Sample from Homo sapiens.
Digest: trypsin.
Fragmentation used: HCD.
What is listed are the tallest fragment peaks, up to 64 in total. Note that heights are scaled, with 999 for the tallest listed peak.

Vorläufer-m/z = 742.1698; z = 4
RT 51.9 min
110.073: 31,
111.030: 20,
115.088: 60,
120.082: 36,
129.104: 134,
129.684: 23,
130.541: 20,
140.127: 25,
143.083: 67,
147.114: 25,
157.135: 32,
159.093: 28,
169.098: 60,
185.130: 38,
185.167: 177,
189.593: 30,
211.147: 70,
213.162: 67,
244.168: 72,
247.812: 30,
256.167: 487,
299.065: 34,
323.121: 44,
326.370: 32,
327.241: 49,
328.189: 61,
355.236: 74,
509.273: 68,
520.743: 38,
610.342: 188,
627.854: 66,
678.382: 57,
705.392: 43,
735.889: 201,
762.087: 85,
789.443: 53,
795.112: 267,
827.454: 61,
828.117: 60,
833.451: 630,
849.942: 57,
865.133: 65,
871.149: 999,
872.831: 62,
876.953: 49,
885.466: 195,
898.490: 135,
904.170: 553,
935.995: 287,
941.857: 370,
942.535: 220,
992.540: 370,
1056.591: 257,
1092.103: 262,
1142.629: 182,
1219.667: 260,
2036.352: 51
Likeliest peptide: AALVIDVTAKLTAIDNHPMNRVLGFGTK
Probability correct: 99%
Modified residues: none; Chemical formula: C132H221N37O38S; Monoisotopic mass: 2964.6219 Da; Precursor error: +9.5 ppm; Matched intensity: 83%; Bond coverage: 16 of 27; From protein: Apoptosis facilitator Bcl-2-like protein 14 (BCL2L14, Q9BZR8); Protein positions: 272-299; Organism: Homo sapiens; Measured neutral mass: 2964.650 Da; Residues whose order the peaks leave open: I14-D15, N16-H17, P18-L23, G24-T27
Peaks accounted for:
110.073,imm. H
115.088,a2
120.082,imm. F
129.104,y1-H2O
143.083,b2
147.114,y1
157.135,int(AL-CO)
185.130,int(AL)
185.167,int(LV-CO)
213.162,int(LV)
256.167,b3
327.241,a4
328.189,int(VID)
355.236,b4
509.273,y5
610.342,y11^2+
678.382,y25^4+
735.889,y13^2+
762.087,y21^3+
795.112,y22^3+
833.451,y23^3+
849.942,y15^2+
871.149,y24^3+
876.953,y16-NH3^2+
885.466,y16^2+
904.170,y25^3+
935.995,y17^2+
941.857,y26^3+
992.540,y18^2+
1056.591,y19^2+
1092.103,y20^2+
1142.629,y21^2+
1219.667,y11